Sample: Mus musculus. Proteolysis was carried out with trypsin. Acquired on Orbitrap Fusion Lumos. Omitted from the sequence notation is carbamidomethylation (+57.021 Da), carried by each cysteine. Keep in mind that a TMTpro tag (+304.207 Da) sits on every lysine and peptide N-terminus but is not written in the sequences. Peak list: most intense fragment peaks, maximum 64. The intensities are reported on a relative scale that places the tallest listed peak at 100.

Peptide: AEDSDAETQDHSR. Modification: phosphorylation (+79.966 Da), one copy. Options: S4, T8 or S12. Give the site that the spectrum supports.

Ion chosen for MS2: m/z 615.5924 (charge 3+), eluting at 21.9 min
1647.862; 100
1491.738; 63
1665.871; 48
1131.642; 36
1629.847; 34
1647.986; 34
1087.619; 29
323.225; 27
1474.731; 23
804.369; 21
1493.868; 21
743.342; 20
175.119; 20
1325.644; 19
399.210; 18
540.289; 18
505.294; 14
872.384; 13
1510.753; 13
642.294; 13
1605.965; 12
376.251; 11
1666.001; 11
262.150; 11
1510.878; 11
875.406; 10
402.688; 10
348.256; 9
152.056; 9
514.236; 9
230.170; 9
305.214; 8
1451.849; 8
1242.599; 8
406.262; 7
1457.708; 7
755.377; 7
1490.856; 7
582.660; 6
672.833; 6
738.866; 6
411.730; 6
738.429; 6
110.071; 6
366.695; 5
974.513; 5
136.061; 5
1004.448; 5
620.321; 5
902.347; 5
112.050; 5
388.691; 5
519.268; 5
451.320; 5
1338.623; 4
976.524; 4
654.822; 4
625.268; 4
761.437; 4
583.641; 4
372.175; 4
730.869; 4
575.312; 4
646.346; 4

The modified residue is S4: AEDS[+79.9663]DAETQDHSR. When tested against y6 at 743.342, y7 at 872.384 and b5 at 902.347, the placement at S4 holds and the placement at T8 does not. Take y3 at 399.210, y6 at 743.342 and y7 at 872.384: this evidence fits S4 and not S12.

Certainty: 99%
Marked peaks: 804.369 [b5-98] | 743.342 [y6] | 175.119 [y1] | 399.210 [y3] | 505.294 [b2] | 872.384 [y7] | 642.294 [y5] | 376.251 [b1] | 262.150 [y2] | 875.406 [b6-98] | 348.256 [a1] | 514.236 [y4] | 305.214 [whole tag] | 110.071 [imm(H)] | 1004.448 [b7-98] | 620.321 [b3] | 902.347 [b5] | 625.268 [y5-17] | 372.175 [y6^2]